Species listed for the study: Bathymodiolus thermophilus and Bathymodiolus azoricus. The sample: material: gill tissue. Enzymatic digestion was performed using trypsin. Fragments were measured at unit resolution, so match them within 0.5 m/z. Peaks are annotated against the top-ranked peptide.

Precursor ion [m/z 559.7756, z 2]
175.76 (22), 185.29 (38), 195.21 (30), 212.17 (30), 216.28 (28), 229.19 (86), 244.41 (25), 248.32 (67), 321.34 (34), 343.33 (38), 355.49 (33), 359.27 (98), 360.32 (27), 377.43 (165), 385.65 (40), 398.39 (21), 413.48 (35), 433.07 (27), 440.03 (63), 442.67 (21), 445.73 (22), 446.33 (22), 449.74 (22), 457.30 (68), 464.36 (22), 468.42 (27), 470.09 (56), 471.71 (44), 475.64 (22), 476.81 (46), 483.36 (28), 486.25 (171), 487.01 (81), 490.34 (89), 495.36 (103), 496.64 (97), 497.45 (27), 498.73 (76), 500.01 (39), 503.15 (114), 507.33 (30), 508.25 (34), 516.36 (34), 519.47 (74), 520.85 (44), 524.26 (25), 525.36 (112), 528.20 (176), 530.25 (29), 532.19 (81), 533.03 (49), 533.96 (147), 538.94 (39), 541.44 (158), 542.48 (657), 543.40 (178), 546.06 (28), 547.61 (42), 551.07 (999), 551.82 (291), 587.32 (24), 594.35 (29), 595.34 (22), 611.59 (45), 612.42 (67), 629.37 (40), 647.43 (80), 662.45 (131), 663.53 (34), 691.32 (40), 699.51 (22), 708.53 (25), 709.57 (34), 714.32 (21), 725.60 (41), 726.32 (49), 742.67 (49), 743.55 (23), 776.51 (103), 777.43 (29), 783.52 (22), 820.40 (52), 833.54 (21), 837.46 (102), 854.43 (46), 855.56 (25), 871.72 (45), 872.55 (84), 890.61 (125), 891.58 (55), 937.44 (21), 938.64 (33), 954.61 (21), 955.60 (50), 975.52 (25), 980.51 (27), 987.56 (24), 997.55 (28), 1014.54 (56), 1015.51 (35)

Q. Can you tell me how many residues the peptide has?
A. 10 residues long.

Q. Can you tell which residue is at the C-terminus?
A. Lysine (K)

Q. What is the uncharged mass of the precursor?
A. Neutral mass = 2 × (m/z − 1.00728) = 1117.537 Da.

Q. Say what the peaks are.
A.
248.32	y2 +TK
377.43	y3 +E
490.34	y4 +L
662.45	y6 +TA
776.51	y7 +N
890.61	y8 +N
503.15	y9++ +N
229.19	b2 +NN
457.30	b4 +NN
629.37	b6 +TA
359.27	y3-H2O
872.55	y8-H2O
987.56	y9-NH3
212.17	b2-NH3
854.43	b8-NH3
551.07	precursor-H2O++
663.53	y6 isotope
777.43	y7 isotope
855.56	b8-NH3 isotope
891.58	y8 isotope

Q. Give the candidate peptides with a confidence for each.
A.
* NNNNTALETK | very high

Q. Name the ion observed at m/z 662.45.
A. m/z 662.45 = y6; the last 6 residues (TALETK), charge 1+.

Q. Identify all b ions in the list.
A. b2, b4 and b6.

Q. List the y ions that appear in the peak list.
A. y2, y3, y4, y6, y7, y8 and y9.

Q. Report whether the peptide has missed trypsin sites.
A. None were missed.